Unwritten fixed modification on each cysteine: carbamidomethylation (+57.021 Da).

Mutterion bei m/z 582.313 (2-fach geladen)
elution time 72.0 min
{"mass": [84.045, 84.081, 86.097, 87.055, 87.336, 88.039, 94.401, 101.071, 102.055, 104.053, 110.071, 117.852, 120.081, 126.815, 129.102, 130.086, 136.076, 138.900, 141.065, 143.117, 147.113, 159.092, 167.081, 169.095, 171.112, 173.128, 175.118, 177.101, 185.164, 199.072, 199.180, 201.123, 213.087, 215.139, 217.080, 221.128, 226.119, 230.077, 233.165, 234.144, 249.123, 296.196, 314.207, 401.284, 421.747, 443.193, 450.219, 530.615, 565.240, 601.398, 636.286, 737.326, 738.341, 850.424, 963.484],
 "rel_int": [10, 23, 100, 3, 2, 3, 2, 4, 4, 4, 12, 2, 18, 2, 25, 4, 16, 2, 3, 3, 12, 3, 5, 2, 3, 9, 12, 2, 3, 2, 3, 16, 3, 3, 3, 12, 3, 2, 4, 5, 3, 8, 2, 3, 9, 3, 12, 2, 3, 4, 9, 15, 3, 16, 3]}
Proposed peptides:
1. LSILTADTDSK	99%
PTMs: none | Theoretical neutral mass: 1162.6081 Da | Bond coverage: 8 of 10 | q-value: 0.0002 | Protein match: DCTN2 (MEDL_27617, A0A8S3RZC4) | Protein positions: 146-156 | Precursor neutral mass: 1162.611 Da
Ion assignments:
  84.081 imm K-NH3
  86.097 imm L/I
  88.039 imm D
  129.102 y_1-H2O+
  130.086 y_1-NH3+
  147.113 y_1+
  173.128 a_2+
  199.072 int. DT-H2O
  201.123 b_2+
  215.139 int. LT
  217.080 int. DT
  234.144 y_2+
  296.196 b_3-H2O+
  314.207 b_3+
  450.219 y_4+
  565.240 y_5+
  636.286 y_6+
  737.326 y_7+
  850.424 y_8+
  963.484 y_9+

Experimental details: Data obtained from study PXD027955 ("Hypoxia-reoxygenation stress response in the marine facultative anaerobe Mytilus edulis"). The specimen is from Mytilus edulis. Sample conditions: material: digestive gland mitochondria; extract: phosphoprotein enrichment; treatment: hypoxia-reoxygenation (10 min anoxia, 15 min reoxygenation). For digestion, trypsin was used. Acquired on Q Exactive.